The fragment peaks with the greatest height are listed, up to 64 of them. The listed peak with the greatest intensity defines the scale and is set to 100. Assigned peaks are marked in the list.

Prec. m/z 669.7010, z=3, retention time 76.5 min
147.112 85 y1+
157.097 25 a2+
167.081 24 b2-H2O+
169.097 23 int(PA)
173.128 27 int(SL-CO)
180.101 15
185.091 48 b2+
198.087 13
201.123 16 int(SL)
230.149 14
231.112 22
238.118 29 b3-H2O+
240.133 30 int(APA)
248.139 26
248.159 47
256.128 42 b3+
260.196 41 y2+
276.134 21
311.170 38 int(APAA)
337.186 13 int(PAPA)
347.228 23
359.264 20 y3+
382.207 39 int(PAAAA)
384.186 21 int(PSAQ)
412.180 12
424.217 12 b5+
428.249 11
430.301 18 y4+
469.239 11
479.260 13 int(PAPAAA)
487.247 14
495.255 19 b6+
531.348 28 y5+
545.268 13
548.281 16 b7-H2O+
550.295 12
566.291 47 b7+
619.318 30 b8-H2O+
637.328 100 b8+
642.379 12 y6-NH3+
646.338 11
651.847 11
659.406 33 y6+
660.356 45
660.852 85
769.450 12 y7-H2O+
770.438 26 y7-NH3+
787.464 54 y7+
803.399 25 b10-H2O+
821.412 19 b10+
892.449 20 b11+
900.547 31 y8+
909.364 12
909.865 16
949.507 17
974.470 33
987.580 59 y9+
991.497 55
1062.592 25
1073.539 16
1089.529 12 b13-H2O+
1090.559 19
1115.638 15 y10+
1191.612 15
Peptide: SPAPAAAAPSAQSLQQTAVLK, firm, 99%
Modified residues: none; Monoisotopic mass: 2006.0797 Da; Precursor mass error: +0.8 ppm; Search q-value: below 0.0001; Protein match: Host cell factor 1 (hcfc1a, A0A671W5X0); Location: 427-447; Measured neutral mass: 2006.081 Da; Order not fixed by the main ion series: S1-P2, P4-A5, P9-S10

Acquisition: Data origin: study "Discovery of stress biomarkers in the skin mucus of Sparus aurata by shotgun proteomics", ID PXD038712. Organism of origin: Sparus aurata. Sample conditions: material: skin mucus; treatment: hypoxia. Proteins were subjected to digestion with trypsin. Data were collected on Q Exactive.